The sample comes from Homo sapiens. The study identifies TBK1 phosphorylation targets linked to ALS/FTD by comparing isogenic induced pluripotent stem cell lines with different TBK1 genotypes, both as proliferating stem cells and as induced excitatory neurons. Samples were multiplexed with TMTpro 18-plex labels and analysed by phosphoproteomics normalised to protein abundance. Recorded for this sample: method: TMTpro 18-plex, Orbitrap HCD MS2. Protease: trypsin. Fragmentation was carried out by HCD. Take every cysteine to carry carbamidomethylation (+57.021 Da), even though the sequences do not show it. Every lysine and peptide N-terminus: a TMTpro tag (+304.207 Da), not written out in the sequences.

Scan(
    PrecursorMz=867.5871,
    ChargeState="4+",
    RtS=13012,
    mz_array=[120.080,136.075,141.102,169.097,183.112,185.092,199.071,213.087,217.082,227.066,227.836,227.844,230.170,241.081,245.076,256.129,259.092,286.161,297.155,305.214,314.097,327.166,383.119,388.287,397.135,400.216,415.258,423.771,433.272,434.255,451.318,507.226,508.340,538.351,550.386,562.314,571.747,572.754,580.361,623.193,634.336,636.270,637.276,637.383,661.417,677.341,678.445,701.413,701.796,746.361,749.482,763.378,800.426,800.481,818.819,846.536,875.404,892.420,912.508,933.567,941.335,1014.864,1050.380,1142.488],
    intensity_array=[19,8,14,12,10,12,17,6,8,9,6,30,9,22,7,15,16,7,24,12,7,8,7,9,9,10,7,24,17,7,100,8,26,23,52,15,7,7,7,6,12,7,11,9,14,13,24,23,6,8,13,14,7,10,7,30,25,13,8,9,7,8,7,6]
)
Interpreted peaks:
451.318 → y1
550.386 → y2
678.445 → y3
749.482 → y4
846.536 → y5
423.771 → y5 2+
933.567 → y6
433.272 → b1
562.314 → b2
677.341 → b3
661.417 → y3-NH3
415.258 → y5-NH3 2+
746.361 → b4-H3PO4
875.404 → b5-H3PO4
256.129 → internal-ASP
297.155 → internal-PAQ
327.166 → internal-AASP
305.214 → tag ion
Best candidate: QEDS[Phospho]ES[Phospho]S[Phospho]EEES[Phospho]DSEEAAASPAQVK - doubtful; else QEDS[Phospho]ES[Phospho]S[Phospho]EEESDS[Phospho]EEAAASPAQVK - doubtful; else QEDS[Phospho]ES[Phospho]SEEES[Phospho]DS[Phospho]EEAAASPAQVK - doubtful; else QEDS[Phospho]ESS[Phospho]EEES[Phospho]DS[Phospho]EEAAASPAQVK - doubtful